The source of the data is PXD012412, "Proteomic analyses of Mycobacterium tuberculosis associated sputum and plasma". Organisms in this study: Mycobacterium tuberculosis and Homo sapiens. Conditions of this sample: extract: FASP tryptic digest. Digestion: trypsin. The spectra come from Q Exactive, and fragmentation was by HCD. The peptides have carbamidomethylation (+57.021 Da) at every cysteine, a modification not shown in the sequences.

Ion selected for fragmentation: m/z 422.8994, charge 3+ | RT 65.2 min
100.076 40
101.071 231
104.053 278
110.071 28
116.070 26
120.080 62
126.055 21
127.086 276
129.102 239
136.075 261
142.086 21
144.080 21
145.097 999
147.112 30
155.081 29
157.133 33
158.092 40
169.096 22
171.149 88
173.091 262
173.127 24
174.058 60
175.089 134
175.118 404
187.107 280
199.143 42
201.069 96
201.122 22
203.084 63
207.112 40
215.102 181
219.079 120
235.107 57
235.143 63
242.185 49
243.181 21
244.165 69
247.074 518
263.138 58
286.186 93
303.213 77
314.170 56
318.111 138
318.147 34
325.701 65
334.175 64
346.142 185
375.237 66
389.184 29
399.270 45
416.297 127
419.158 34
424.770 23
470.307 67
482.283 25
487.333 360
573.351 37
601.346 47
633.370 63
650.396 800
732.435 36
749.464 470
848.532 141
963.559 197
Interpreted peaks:
mz,ion
104.05,imm(M)
136.08,imm(Y)
145.10,a2
155.08,b2-H2O
158.09,y1-NH3
171.15,internal-VV-CO
173.09,b2
175.09,internal-AM-CO
175.12,y1
187.11,internal-DV-CO
199.14,internal-VV
203.08,internal-AM
207.11,internal-YA-CO
215.10,internal-DV
219.08,internal-MD-CO
235.11,internal-YA
235.14,internal-VY-CO
242.19,internal-LK
247.07,internal-MD
263.14,internal-VY
286.19,y2-NH3
303.21,y2
314.17,internal-DVV
318.11,internal-AMD
325.70,y5²⁺
334.18,internal-VYA
346.14,internal-MDV
375.24,y6²⁺
399.27,y3-NH3
416.30,y3
419.16,b4
424.77,y7²⁺
470.31,y4-NH3
482.28,y8²⁺
487.33,y4
633.37,y5-NH3
650.40,y5
732.44,y6-NH3
749.46,y6
848.53,y7
963.56,y8
First choice: TAMDVVYALKR (secure)
PTMs: none
Formula: C56H95N15O16S
Mass error: -3.0 ppm
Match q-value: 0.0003
Protein: Histone H4 (H4C1, P62805)
Location: 83-93
Order not shown by the fragments: T1-A2